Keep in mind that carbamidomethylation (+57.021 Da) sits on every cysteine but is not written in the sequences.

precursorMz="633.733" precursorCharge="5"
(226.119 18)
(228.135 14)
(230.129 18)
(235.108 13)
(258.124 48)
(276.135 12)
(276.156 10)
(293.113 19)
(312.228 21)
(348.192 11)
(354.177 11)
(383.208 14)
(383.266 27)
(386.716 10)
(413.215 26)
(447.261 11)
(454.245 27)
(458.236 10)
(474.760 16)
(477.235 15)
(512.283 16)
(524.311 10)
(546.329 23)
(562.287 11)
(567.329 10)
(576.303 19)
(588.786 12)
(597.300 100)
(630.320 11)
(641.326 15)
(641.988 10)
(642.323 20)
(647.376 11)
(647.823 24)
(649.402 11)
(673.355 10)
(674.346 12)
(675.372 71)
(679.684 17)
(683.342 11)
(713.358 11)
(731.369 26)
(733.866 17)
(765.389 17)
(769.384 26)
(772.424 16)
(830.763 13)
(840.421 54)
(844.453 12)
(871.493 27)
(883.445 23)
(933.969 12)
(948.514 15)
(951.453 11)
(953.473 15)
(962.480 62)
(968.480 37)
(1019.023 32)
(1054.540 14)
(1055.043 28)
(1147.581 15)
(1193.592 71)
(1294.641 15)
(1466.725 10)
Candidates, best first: {"VVLAYEPVWAIGTGKTATPQQAQ(+0.98)EVHEKL": "tentative, 45%", "VVLAYEPVWAIGTGKTATPQ(+0.98)QAQEVHEKL": "speculative, 20%", "VVLAYEPVWAIGTGKTATPQQ(+0.98)AQEVHEKL": "speculative, 20%"}
Species: Homo sapiens; Measured neutral mass: 3163.629 Da
What each peak is under the best match: 312.228 (b3); 383.266 (b4); 546.329 (b5); 597.300 (y10-NH3²⁺); 630.320 (precursor-NH3⁵⁺); 641.988 (y18³⁺); 642.323 (y18³⁺+i); 675.372 (b6); 679.684 (y19³⁺); 731.369 (y13-H2O²⁺); 765.389 (y21³⁺); 772.424 (b7); 830.763 (y23³⁺); 871.493 (b8); 883.445 (y7); 933.969 (y17²⁺); 953.473 (y18-H2O²⁺); 962.480 (y18²⁺); 1019.023 (y19²⁺); 1054.540 (y20²⁺); 1055.043 (y20²⁺+i); 1147.581 (y21²⁺)

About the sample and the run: Sample origin: Homo sapiens. Conditions of this sample: strain: A549; material: cells; treatment: TNF-alpha; extract: diGly ubiquitin remnant enrichment, SCX fractionation; method: SILAC labelling; fraction: 3. MS/MS fragmentation: HCD.